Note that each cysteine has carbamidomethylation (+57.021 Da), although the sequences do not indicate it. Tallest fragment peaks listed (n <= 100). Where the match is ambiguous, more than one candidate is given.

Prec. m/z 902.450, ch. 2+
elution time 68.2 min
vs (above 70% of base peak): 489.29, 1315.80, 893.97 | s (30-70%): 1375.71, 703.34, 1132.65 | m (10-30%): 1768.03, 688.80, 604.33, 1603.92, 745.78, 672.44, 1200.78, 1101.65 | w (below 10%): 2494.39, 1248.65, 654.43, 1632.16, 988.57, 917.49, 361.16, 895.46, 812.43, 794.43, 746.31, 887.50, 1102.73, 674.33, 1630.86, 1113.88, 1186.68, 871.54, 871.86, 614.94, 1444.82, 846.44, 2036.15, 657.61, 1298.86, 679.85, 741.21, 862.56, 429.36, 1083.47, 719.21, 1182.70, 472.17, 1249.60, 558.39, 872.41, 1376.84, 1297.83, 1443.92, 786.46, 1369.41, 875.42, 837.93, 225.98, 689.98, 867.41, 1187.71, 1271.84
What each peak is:
y3 361.16
y5 489.29
y6 604.33
y7 703.34
y9 917.49
y11 1132.65
y13 1375.71
y13(2+) 688.80
y14(2+) 745.78
y15 1603.92
b4 429.36
b6 672.44
b7 786.46
b8 887.50
b9 988.57
b10 1101.65
b11 1200.78
b12 1315.80
b14 1443.92
y5-NH3 472.17
b6-H2O 654.43
b11-H2O 1182.70
b12-H2O 1297.83
b12-NH3 1298.86
b10 13C 1102.73
y13 13C 1376.84
Peptide candidates:
1. ISIDKDNTTIVDGAGER (0.99)
Mods: none; Calculated mass: 1802.9010 Da; Share of listed intensity explained: 67%; Bonds covered: 11 of 16; Protein: Chaperonin GroEL (groL, A0A975BVW0); Protein positions: 322-338

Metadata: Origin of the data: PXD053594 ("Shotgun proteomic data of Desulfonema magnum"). Sample origin: Desulfonema magnum str. Montpellier. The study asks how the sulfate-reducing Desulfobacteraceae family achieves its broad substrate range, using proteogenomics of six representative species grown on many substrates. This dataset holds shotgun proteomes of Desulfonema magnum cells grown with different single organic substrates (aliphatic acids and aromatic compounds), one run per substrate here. Experimental condition: material: cells; medium: benzoate; extract: whole-cell lysate, in-solution tryptic digest (shotgun). Protease used: trypsin. Data were collected on Bruker Daltonics amaZon series. Fragment masses are of low resolution, good to about 0.5 m/z.